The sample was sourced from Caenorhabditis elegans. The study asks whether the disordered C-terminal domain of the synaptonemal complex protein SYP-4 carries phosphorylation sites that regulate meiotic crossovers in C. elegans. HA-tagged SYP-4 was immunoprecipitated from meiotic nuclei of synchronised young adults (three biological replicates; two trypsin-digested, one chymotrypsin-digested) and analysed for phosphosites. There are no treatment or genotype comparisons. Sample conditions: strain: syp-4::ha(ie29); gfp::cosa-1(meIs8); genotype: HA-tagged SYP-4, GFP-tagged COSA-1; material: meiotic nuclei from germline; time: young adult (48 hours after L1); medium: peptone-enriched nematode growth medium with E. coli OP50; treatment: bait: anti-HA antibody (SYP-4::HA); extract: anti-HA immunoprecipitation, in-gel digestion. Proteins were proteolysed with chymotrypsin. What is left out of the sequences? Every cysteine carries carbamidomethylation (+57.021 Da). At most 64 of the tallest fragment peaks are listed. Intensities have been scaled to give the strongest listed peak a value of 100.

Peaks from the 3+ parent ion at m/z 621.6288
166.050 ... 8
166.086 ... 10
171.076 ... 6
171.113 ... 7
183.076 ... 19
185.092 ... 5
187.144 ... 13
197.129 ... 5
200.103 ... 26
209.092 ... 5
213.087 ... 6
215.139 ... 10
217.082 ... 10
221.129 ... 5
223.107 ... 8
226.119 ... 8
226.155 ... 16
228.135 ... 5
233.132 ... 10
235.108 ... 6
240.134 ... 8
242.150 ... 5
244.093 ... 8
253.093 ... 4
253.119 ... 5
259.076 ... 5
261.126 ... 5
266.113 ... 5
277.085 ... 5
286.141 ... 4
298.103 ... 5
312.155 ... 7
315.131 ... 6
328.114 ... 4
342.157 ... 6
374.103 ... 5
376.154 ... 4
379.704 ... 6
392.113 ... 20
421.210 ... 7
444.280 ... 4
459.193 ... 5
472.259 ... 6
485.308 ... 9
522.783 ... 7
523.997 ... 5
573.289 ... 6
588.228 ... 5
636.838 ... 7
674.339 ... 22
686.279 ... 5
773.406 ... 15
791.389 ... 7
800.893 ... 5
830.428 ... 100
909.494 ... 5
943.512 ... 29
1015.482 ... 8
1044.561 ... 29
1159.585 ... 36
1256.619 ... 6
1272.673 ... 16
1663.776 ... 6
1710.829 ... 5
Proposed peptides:
  AQDEM[Oxidation]IDTIGVTRGHGF - 0.99
Chemical formula: C78H123N23O28S
Calculated monoisotopic mass: 1861.8629 Da
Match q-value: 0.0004
Source protein: Large ribosomal subunit protein uL3 (rpl-3, P50880)
Species: Caenorhabditis elegans
Observed mass: 1861.865 Da
What each peak is: 166.086: y1, 171.113: internal IG, 183.076: b2-NH3, 187.144: internal TI-CO, 197.129: internal TI-H2O, 200.103: b2, 215.139: internal TI, 217.082: internal DT, 223.107: y2, 233.132: internal M[Oxidation]I-CO, 244.093: internal QD, 259.076: internal EM[Oxidation]-H2O, 261.126: internal M[Oxidation]I, 277.085: internal EM[Oxidation], 298.103: b3-NH3, 315.131: b3, 342.157: y3-H2O, 374.103: internal DEM[Oxidation]-H2O, 376.154: internal M[Oxidation]ID, 392.113: internal DEM[Oxidation], 472.259: y9++, 522.783: y10++, 573.289: y5, 636.838: y12++, 674.339: y6, 686.279: b6-H2O, 773.406: y7, 830.428: y8, 943.512: y9, 1044.561: y10, 1159.585: y11, 1272.673: y12, 1663.776: y15